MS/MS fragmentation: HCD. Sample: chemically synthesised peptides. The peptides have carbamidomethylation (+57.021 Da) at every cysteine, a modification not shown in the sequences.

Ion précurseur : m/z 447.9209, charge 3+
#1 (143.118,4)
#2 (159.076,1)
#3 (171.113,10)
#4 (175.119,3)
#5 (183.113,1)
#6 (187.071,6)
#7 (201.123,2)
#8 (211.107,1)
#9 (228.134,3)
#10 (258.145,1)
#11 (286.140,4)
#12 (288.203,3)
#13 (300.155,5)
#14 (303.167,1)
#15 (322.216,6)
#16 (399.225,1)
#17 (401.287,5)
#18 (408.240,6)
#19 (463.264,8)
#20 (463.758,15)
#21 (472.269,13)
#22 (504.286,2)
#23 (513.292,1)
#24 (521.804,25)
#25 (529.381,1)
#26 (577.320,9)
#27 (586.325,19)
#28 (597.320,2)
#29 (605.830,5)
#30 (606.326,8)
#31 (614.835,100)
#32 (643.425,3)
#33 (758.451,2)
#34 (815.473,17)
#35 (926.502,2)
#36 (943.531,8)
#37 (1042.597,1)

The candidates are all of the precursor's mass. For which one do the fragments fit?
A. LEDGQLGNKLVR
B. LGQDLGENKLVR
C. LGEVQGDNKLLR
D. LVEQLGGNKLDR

(C)
The b and y ion matches total 2 for A, 7 for B, 18 for C and 2 for D.

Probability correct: 99%
Fragment assignments: 143.118 -> a2, 159.076 -> int. GE-CO, 171.113 -> b2, 175.119 -> y1, 187.071 -> int. GE, 228.134 -> int. VQ, 286.140 -> int. GEV, 288.203 -> y2, 300.155 -> b3, 322.216 -> y5++, 399.225 -> b4, 401.287 -> y3, 408.240 -> y7++, 463.264 -> y8-H2O++, 463.758 -> y8-NH3++, 472.269 -> y8++, 513.292 -> y9-NH3++, 521.804 -> y9++, 529.381 -> y4, 577.320 -> y10-H2O++, 586.325 -> y10++, 605.830 -> y11-H2O++, 606.326 -> y11-NH3++, 614.835 -> y11++, 643.425 -> y5, 758.451 -> y6, 815.473 -> y7, 926.502 -> y8-NH3, 943.531 -> y8, 1042.597 -> y9